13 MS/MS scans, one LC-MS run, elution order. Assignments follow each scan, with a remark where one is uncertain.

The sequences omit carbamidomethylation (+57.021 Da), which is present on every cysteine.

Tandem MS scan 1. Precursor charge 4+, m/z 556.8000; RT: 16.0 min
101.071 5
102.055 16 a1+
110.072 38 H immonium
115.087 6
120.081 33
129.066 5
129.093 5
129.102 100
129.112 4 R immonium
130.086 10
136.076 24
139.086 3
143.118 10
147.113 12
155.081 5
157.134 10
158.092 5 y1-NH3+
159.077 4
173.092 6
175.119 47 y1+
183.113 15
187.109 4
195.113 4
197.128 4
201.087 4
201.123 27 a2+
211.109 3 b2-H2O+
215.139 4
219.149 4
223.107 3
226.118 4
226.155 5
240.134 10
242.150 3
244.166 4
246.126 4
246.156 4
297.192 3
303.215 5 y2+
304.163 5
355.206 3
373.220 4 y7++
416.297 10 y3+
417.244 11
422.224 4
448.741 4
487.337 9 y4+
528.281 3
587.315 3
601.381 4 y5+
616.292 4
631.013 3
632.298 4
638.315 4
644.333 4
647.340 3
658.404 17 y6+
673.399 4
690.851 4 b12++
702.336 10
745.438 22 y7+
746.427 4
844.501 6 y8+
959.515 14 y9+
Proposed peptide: EVAEKGKHCILDVSGNAIKR
Probability: 0.90
Modifications: only the fixed ones | Matched intensity: 37% | Source protein: Disks large homolog 1 (DLG1, Q12959) | Organism: Homo sapiens | Residues whose order the peaks leave open: E1-L11

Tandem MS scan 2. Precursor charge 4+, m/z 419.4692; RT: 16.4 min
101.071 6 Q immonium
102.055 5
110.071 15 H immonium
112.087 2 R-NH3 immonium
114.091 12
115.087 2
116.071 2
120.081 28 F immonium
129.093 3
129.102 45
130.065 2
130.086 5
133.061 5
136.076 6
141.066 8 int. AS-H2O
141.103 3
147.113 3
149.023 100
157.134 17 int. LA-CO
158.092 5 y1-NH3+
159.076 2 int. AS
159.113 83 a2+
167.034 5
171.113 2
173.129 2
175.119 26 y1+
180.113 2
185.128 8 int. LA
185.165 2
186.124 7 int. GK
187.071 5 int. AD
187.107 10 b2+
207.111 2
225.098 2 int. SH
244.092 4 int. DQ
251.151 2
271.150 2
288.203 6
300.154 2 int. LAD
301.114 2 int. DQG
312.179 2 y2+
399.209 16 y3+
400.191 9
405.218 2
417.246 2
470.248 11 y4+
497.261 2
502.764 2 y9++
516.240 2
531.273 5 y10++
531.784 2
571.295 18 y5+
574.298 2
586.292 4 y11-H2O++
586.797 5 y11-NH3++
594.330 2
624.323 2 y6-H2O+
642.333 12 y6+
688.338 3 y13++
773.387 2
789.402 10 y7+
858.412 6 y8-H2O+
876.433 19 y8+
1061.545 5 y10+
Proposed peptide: SVLADQGKSFATASHR
Probability: 0.99
Modifications: none | Matched intensity: 60% | Source protein: Bcl-2-associated transcription factor 1 (BCLAF1, Q9NYF8) | Organism: Homo sapiens | Residues whose order the peaks leave open: S1-V2, A4-Q6

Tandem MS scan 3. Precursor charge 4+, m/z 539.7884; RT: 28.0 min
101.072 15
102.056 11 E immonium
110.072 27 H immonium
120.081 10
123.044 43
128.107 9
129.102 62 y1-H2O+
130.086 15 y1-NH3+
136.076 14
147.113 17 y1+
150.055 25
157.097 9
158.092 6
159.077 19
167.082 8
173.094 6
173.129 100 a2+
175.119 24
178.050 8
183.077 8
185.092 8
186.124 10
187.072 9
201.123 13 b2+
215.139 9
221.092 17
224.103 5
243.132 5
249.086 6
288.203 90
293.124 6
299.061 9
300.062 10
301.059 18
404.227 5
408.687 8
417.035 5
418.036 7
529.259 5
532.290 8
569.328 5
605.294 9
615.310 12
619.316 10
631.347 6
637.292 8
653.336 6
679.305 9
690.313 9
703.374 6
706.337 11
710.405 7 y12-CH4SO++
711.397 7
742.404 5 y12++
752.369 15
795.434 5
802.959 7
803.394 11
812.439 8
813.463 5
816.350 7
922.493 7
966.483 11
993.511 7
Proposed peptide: TVDATGKEIELTHRM[+15.9949]PTLK
Probability: 0.60
Other possibilities: something else, probability 0.40

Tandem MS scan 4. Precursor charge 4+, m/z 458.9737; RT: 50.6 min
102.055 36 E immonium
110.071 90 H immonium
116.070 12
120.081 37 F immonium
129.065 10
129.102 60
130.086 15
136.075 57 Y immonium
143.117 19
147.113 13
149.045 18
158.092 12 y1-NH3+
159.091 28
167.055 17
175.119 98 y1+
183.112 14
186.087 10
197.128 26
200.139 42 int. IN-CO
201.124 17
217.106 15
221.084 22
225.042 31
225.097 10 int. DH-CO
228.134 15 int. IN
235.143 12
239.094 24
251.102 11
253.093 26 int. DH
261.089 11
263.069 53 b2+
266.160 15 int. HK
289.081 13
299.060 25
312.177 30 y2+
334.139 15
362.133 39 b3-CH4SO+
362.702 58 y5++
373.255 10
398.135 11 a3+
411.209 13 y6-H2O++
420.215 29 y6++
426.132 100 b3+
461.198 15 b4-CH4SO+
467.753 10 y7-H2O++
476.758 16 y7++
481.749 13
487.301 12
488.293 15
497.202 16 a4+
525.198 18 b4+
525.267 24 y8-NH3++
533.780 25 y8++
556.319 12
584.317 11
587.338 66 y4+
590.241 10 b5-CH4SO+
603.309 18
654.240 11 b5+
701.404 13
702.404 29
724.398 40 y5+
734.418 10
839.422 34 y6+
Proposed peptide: M[+15.9949]DYVEINIDHKFHR
Probability: 0.99
Modifications: oxidation on M1 | Matched intensity: 64% | Source protein: Vigilin (HDLBP, Q00341) | Organism: Homo sapiens | Residues whose order the peaks leave open: M1-D2, K11-F12

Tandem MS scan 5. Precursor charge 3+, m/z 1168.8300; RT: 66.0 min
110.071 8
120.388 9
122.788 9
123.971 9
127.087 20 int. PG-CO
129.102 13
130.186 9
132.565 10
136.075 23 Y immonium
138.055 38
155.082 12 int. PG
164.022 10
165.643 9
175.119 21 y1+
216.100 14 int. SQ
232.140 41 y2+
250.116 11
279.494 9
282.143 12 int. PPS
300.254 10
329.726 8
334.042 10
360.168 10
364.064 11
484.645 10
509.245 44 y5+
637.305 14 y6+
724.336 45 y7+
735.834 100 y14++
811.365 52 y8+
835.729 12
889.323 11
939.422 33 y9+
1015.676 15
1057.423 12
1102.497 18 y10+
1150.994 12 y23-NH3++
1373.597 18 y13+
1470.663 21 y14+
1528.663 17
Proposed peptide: QGGYSQSNYNSPGSGQNYSGPPSSYQSSQGGYGR picked at isotope +1
Probability: 0.55
Other possibilities: QGGYSQSNYNSPGSGQN[+0.9840]YSGPPSSYQSSQGGYGR, probability 0.10; QGGYSQSNYN[+0.9840]SPGSGQNYSGPPSSYQSSQGGYGR, probability 0.05; QGGYSQSN[+0.9840]YNSPGSGQNYSGPPSSYQSSQGGYGR, probability 0.05; something else, probability 0.25

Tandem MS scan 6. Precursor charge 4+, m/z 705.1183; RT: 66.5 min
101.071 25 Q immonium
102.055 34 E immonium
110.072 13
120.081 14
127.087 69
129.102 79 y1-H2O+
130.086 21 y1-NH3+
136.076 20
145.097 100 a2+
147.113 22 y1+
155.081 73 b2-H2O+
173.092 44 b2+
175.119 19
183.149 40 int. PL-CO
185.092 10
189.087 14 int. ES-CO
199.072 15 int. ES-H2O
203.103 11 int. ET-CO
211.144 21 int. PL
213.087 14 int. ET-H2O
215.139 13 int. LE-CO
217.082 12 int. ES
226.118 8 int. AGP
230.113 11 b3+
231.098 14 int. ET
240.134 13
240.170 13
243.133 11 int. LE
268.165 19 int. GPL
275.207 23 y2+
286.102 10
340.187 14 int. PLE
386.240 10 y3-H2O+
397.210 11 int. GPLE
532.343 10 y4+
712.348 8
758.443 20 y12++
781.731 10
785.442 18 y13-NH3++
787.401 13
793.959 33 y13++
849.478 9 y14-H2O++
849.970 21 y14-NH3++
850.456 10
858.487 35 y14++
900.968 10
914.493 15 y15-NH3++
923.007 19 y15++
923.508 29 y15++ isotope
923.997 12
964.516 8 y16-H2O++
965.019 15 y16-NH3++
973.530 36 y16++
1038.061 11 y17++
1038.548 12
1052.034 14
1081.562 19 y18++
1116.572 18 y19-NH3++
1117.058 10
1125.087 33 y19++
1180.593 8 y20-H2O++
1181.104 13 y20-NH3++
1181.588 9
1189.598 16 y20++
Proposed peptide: TAGPLESSETEEASQLKERLEKEKK
Probability: 0.99
Modifications: none | Matched intensity: 78% | Source protein: Ribosome-binding protein 1 (RRBP1, Q9P2E9) | Organism: Homo sapiens | Residues whose order the peaks leave open: T1-A2, P4-L5, S14-E21, K22-E23

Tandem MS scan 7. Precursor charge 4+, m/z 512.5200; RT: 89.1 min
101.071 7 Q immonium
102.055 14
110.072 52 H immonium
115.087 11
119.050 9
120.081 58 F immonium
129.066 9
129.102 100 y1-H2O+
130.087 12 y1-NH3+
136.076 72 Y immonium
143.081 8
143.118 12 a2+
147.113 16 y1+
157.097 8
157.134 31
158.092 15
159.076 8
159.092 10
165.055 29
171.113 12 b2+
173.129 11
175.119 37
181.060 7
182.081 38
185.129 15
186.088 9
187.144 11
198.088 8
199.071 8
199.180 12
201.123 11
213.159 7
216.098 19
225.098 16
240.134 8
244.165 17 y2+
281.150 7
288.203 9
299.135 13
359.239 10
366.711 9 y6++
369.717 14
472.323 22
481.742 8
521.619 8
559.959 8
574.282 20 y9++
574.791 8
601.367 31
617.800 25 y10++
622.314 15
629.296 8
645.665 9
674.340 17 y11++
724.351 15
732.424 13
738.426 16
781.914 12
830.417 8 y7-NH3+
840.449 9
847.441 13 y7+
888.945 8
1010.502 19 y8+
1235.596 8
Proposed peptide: LGVTN[+0.9840]TIISHYDGRQFPK
Probability: 0.95
Modifications: deamidation on N5 | Matched intensity: 43% | Source protein: 28S rRNA (cytosine(4447)-C(5))-methyltransferase (NOP2, P46087) | Organism: Homo sapiens | Residues whose order the peaks leave open: L1-G2, V3-I7, G13-F16

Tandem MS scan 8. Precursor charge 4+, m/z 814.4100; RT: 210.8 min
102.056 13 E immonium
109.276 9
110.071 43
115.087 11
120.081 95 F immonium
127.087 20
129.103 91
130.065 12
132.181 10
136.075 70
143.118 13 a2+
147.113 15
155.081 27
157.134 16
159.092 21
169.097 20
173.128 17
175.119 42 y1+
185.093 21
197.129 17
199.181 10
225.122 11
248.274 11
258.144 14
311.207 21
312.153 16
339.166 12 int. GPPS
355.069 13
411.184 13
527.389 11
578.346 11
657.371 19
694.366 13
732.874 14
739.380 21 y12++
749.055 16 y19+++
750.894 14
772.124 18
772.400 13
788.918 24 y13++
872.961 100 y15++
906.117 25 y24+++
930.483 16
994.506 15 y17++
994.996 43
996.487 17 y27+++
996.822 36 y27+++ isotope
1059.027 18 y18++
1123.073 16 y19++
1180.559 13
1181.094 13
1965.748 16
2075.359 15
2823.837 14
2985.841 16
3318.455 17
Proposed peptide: IGPPSSPSATDKEENPAVLAENCFRELLGR
Probability: 0.90
Modifications: only the fixed ones | Matched intensity: 36% | Source protein: Protein EFR3 homolog A (EFR3A, Q14156) | Organism: Homo sapiens | Residues whose order the peaks leave open: I1-P3, P4-S6, P7-D11, E14-N15, P16-A17, L19-G29

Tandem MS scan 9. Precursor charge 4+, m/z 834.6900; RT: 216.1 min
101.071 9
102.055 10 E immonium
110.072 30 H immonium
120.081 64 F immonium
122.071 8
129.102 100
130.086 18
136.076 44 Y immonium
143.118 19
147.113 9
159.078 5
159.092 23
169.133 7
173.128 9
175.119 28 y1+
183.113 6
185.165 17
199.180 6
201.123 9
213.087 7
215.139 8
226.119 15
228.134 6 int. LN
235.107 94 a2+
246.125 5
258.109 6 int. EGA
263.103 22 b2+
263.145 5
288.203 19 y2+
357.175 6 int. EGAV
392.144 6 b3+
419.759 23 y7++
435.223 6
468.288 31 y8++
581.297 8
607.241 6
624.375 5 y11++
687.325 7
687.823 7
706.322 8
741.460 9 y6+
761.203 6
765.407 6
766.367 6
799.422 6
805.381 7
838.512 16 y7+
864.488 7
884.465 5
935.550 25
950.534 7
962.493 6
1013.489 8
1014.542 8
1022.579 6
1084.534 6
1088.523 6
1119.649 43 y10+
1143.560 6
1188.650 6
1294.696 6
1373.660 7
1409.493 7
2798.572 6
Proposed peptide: DFEGAVDLLDKLNHYLEDKPSPPPVKELR picked at isotope +1
Probability: 0.90
Modifications: none | Matched intensity: 49% | Source protein: Exocyst complex component 8 (EXOC8, Q8IYI6) | Organism: Homo sapiens | Residues whose order the peaks leave open: D1-F2, G4-D18, P20-S21, P24-E27

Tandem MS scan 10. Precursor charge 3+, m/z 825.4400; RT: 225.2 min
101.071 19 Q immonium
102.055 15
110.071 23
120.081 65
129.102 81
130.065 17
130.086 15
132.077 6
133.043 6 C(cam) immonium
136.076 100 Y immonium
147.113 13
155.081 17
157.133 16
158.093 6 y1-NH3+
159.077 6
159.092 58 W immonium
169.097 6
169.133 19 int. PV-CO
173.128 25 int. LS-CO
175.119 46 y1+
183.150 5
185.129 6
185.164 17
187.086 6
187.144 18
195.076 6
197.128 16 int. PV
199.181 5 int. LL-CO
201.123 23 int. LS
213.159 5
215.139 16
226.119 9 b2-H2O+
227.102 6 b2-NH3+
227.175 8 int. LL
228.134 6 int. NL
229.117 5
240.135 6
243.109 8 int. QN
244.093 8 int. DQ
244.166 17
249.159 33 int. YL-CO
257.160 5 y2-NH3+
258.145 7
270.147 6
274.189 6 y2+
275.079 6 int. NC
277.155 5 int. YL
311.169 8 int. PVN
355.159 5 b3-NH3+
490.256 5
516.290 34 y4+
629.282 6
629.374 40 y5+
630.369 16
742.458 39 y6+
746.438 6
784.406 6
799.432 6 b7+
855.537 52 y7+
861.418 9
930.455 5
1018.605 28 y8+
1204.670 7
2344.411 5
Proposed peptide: KDQNLLSPVNCWYLLLNQVR picked at isotope +1
Probability: 0.90
Modifications: only the fixed ones | Matched intensity: 58% | Source protein: SLIT-ROBO Rho GTPase-activating protein 1 (SRGAP1, Q7Z6B7) | Organism: Homo sapiens | Residues whose order the peaks leave open: K1-S7, P8-W12, N17-Q18

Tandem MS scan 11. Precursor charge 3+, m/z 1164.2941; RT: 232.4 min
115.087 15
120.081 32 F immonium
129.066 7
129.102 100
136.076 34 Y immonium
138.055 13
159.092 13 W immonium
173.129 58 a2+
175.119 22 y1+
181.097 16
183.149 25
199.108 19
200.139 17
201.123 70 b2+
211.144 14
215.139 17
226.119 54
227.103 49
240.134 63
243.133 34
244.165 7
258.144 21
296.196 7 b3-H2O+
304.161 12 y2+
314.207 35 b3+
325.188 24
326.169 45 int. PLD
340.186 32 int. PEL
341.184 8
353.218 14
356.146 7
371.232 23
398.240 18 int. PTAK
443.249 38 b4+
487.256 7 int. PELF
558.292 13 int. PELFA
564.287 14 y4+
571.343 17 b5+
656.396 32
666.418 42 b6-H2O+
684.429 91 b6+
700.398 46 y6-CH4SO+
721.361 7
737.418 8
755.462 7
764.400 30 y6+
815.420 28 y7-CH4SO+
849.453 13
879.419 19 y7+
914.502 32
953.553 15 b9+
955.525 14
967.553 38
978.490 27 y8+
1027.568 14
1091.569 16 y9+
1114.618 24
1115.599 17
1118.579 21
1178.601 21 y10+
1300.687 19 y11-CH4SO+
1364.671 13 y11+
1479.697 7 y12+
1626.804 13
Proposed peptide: SLIEKIPTAKPELFAYPLDWSIVDSILM[+15.9949]ER
Probability: 0.99
Modifications: oxidation on M28 | Matched intensity: 52% | Source protein: RNA-binding protein 25 (RBM25, P49756) | Organism: Homo sapiens | Residues whose order the peaks leave open: S1-L2, P7-A9, K10-L18, S25-I26, L27-M28

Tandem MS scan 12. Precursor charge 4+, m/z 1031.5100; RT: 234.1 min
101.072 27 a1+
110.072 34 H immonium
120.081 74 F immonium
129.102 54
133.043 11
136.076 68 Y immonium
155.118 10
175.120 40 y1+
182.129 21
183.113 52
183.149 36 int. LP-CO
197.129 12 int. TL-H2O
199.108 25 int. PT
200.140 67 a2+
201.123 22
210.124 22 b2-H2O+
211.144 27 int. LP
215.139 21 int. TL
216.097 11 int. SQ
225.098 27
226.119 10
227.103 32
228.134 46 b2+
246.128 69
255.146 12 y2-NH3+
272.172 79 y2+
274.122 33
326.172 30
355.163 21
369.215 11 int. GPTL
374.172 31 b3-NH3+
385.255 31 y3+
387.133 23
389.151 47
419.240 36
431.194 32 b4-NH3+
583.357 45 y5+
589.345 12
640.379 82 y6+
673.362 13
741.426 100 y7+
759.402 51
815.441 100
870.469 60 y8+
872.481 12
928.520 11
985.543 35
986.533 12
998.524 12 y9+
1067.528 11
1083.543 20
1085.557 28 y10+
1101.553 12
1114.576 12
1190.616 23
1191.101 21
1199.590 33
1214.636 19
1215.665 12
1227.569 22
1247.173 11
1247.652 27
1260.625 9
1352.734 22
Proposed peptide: QVYGLNFGSKEDANVFASAMMHALEVLNSQETGPTLPR picked at isotope +1
Probability: 0.85
Other possibilities: something else, probability 0.15
Modifications: none | Matched intensity: 51% | Source protein: Protein enabled homolog (ENAH, Q8N8S7) | Organism: Homo sapiens | Residues whose order the peaks leave open: Q1-V2, Y3-N28, P34-T35

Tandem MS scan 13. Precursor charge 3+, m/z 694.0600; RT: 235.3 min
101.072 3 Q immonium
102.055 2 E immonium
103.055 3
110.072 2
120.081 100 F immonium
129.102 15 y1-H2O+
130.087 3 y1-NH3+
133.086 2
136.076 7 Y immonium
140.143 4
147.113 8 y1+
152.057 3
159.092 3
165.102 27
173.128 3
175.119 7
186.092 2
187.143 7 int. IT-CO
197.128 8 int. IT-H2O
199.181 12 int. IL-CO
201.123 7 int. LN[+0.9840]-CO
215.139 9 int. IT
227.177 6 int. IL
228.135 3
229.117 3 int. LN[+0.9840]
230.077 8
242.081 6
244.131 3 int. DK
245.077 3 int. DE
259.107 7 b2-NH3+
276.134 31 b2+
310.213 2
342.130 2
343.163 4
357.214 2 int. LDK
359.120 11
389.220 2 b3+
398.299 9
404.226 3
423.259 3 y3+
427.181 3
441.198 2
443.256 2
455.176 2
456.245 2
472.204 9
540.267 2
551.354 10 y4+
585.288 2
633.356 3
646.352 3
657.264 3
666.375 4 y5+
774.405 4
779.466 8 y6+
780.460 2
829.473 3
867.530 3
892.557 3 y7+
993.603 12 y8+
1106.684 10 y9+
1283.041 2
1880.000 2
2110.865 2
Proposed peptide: FQILN[+0.9840]DEIITILDKYLK
Probability: 0.80
Other possibilities: FQILNDEIITILDKYLK picked at isotope +1, probability 0.20
Either deamidation, or the instrument picked a heavier isotope.
Source protein: Cytoplasmic FMR1-interacting protein 1 (CYFIP1, Q7L576) | Organism: Homo sapiens

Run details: The sample originates from Homo sapiens. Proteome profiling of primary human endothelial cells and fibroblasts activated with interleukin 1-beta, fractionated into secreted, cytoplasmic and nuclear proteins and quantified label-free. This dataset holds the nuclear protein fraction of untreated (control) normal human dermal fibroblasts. The enzyme used for digestion was trypsin. Fragmentation used: HCD.